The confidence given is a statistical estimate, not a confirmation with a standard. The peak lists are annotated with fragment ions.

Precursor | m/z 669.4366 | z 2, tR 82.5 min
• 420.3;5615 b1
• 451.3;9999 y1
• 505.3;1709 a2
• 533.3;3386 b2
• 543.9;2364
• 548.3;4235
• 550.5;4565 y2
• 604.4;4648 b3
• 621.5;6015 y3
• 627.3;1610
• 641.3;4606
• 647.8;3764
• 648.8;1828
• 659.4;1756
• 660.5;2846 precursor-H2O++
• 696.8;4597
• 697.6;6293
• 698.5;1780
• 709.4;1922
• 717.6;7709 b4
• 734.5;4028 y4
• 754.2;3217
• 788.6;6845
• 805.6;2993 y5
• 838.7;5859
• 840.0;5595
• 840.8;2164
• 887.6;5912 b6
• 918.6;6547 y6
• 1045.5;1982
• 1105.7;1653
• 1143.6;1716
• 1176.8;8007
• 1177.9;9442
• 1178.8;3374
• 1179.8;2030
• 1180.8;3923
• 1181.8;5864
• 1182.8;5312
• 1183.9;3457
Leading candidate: (tmtpro)-DLALAVK(tmtpro), 0.99
PTMs: a TMTpro tag on the N-terminus and a TMTpro tag on K7 | Theoretical neutral mass: 1336.8575 Da | Error: +0.8 ppm | Intensity explained: 39% | Protein: Tetratricopeptide repeat protein 38 (Ttc38, A3KMP2) | Organism: Mus musculus | Observed mass: 1336.859 Da | Order taken from the database: none

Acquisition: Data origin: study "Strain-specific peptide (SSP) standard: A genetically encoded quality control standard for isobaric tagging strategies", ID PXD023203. The sample under study is from Mus musculus. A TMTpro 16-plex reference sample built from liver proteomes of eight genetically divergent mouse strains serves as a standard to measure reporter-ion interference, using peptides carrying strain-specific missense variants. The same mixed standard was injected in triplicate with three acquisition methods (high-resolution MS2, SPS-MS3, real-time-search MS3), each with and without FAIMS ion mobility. The sample: material: liver; mixed channels: liver from 8 mouse strains (129S1/SvImJ, A/J, C57BL/6J, CAST/EiJ, NOD/ShiLtJ, NZO/HlLtJ, PWK/PhJ, WSB/EiJ). enzyme=trypsin. Mass spectrometer Orbitrap Eclipse, fragmentation CID. The fragment scans are low resolution (about ±0.5 m/z).